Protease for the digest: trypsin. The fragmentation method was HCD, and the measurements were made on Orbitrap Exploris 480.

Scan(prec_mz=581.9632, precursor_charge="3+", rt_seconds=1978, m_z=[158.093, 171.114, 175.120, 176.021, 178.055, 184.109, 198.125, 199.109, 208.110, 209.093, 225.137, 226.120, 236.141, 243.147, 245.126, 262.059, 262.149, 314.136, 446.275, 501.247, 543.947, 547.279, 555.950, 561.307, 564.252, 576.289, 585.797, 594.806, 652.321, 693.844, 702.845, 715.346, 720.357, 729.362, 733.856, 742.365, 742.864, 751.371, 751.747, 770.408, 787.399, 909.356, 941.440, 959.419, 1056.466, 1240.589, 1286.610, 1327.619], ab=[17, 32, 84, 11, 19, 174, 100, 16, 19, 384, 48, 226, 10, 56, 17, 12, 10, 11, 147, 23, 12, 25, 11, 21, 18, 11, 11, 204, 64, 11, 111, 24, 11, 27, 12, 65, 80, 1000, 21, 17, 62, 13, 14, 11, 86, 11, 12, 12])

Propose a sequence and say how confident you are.
NKPTDGSTRPEDALSR [0.99]

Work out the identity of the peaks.
y1 at 175.120 | y4 at 446.275 | y5 at 561.307 | y7 at 787.399 | y11 2+ at 594.806 | y12 2+ at 652.321 | y13 2+ at 702.845 | y14 2+ at 751.371 | y14 3+ at 501.247 | y15 3+ at 543.947 | b2 at 243.147 | y1-NH3 at 158.093 | y2-NH3 at 245.126 | y11-H2O 2+ at 585.797 | y12-NH3 at 1286.610 | y13-H2O 2+ at 693.844 | y14-H2O 2+ at 742.365 | y14-NH3 2+ at 742.864 | b2-H2O at 225.137 | b2-NH3 at 226.120 | precursor-NH3 3+ at 576.289 | internal-PT-CO at 171.114 | internal-PT at 199.109 | internal-PTD at 314.136